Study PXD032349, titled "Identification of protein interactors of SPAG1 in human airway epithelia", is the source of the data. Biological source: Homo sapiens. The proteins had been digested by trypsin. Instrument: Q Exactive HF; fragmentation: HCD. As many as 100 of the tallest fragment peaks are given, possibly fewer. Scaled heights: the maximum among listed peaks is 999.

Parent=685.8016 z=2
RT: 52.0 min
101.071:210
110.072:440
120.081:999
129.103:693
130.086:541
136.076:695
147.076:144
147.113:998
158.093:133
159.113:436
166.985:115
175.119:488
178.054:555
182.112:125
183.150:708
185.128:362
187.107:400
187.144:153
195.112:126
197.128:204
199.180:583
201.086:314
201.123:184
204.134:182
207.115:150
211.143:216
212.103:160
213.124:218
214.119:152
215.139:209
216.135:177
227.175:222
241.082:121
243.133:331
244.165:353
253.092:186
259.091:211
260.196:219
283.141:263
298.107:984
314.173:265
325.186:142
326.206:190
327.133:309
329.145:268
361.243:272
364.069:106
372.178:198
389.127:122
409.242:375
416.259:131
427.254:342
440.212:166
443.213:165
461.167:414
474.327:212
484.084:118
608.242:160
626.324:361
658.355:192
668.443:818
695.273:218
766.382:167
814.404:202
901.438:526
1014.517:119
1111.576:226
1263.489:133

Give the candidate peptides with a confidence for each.
NPIDHVSFYC(triox)K
Estimated confidence: 90%

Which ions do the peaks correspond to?
110.072 (H immonium), 120.081 (F immonium), 129.103 (y1-H2O), 130.086 (y1-NH3), 136.076 (Y immonium), 147.113 (y1), 212.103 (b2), 298.107 (y2), 325.186 (b3), 440.212 (b4), 461.167 (y3), 608.242 (y4), 695.273 (y5)

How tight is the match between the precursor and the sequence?
Expected m/z 685.8059; deviation -6.3 ppm.

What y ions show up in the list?
y1, y2, y3, y4 and y5.

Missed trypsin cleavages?
There are none.